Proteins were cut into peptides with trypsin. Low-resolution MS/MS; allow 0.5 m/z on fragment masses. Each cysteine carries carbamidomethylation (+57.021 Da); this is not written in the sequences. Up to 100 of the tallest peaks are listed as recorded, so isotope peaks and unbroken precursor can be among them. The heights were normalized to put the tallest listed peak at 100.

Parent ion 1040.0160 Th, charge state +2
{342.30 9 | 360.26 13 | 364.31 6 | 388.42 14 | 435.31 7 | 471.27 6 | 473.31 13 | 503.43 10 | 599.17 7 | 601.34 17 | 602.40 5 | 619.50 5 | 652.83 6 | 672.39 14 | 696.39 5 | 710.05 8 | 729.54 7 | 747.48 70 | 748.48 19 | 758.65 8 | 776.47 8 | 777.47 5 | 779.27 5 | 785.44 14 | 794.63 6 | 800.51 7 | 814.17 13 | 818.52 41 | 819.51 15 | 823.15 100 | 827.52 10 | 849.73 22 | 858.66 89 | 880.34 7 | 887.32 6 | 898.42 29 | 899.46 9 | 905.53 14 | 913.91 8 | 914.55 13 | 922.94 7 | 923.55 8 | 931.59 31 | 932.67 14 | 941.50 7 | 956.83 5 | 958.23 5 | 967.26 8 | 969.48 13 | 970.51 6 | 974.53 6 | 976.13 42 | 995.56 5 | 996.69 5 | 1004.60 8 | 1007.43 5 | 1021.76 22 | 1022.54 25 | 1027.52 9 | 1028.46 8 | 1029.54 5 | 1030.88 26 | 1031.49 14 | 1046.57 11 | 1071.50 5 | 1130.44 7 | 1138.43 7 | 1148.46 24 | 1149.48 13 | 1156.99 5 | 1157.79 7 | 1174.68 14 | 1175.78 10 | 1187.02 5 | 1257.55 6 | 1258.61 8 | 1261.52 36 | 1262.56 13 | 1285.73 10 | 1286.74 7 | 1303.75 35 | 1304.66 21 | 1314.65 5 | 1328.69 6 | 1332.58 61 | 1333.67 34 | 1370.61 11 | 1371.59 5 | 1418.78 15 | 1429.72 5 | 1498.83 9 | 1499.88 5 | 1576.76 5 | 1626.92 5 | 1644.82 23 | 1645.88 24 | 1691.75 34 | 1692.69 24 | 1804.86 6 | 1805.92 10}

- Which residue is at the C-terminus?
  Residue: lysine (K).

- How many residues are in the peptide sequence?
  18 residues in total.

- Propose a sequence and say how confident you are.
  SFEAPEDEKDIAPFDLKK, confident, 99%

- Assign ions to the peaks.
  388.42 → y3
503.43 → y4
747.48 → y6
818.52 → y7
931.59 → y8
1046.57 → y9
1174.68 → y10
1303.75 → y11
1418.78 → y12
710.05 → y12^2
1644.82 → y14
823.15 → y14^2
858.66 → y15^2
922.94 → y16^2
996.69 → y17^2
364.31 → b3
435.31 → b4
776.47 → b7
905.53 → b8
1148.46 → b10
1261.52 → b11
1332.58 → b12
1429.72 → b13
1576.76 → b14
1691.75 → b15
1804.86 → b16
800.51 → y7-H2O
914.55 → y8-NH3
1285.73 → y11-H2O
1626.92 → y14-H2O
814.17 → y14-H2O^2
887.32 → b8-H2O
1130.44 → b10-H2O
1314.65 → b12-H2O
1030.88 → parent-H2O^2
748.48 → y6 M+1
777.47 → b7 M+1
819.51 → y7 M+1
932.67 → y8 M+1
1149.48 → b10 M+1
1175.78 → y10 M+1
1262.56 → b11 M+1
1304.66 → y11 M+1
1333.67 → b12 M+1
1645.88 → y14 M+1
1692.69 → b15 M+1

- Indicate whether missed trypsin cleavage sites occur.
  2, namely after K9 and K17.

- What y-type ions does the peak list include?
  y3, y4, y6, y7, y8, y9, y10, y11, y12, y14, y15, y16 and y17.